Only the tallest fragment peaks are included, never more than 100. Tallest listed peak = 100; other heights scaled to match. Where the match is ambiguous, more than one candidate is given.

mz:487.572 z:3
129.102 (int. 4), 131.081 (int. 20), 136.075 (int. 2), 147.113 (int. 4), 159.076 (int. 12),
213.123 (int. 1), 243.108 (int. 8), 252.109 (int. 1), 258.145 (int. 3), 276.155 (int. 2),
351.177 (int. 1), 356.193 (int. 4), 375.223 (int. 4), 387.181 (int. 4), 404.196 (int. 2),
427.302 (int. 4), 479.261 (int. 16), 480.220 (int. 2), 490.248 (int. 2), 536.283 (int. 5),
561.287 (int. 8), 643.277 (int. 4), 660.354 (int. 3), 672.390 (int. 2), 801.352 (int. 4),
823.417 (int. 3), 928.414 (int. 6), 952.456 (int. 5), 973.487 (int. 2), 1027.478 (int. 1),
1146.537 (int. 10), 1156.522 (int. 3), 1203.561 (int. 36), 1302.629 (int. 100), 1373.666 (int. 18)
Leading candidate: SAVGH(cam)EYVADVEK (moderate) or (cam)-SAVGHEYVADVEK (very weak)
Neutral mass: 1459.694 Da
Fragment matches for the leading candidate:
y11+	1302.63
y10+	1203.56
a2+	131.08
y12+	1373.67
b2+	159.08
y9+	1146.54
y5+	561.29
y8+	952.46
y1-H2O+	129.10
b7+	801.35
y3+	375.22
y1+	147.11
y7+	823.42
b3+	258.15
y6+	660.35
y4+	490.25
internal-VGH(cam)E	480.22
y2+	276.16
Y immonium	136.08
internal-GH(cam)	252.11
internal-VGH(cam)	351.18

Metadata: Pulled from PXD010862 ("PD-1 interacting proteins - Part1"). The sample material stems from Mus musculus. Digestion: trypsin. For these measurements the instrument was Orbitrap Fusion Lumos. Fragment m/z values are singly charged equivalents where a charge could be assigned, and as recorded otherwise.